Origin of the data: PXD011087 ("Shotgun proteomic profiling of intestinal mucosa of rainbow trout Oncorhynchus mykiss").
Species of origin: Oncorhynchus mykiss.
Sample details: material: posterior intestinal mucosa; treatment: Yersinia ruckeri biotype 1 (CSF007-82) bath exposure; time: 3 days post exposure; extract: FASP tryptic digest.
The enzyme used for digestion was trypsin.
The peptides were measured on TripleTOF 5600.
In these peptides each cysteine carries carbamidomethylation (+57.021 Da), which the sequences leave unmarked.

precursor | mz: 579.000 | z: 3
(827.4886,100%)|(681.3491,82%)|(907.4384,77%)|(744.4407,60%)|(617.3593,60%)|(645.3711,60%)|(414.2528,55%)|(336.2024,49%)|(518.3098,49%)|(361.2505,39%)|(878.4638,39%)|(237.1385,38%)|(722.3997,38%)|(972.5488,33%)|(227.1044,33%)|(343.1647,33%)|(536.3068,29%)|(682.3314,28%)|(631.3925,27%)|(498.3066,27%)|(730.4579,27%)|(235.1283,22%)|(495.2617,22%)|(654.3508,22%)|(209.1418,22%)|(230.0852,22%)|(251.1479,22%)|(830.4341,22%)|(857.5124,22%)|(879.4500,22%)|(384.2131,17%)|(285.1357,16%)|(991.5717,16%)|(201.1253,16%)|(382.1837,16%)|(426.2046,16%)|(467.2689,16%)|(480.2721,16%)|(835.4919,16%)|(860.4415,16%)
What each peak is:
| m/z | ion |
|---|---|
| 361.2505 | y3+ +LTK |
| 498.3066 | y4+ +H |
| 645.3711 | y5+ +F |
| 744.4407 | y6+ +V |
| 857.5124 | y7+ +L |
| 972.5488 | y8+ +D |
| 467.2689 | y12+++ |
| 237.1385 | b2+ +HV |
| 336.2024 | b3+ +V |
| 878.4638 | b8+ |
| 991.5717 | b9+ +L |
| 518.3098 | b5-H2O+ |
| 631.3925 | b6-H2O+ |
| 209.1418 | a2+ |
Sequences that fit: {"HVVVTINDLVFHLTK": "99%"}
PTMs: none; Calculated monoisotopic mass: 1733.9828 Da; Share of listed intensity explained: 37%; Backbone bonds with an ion: 8 of 14; Measured neutral mass: 1733.978 Da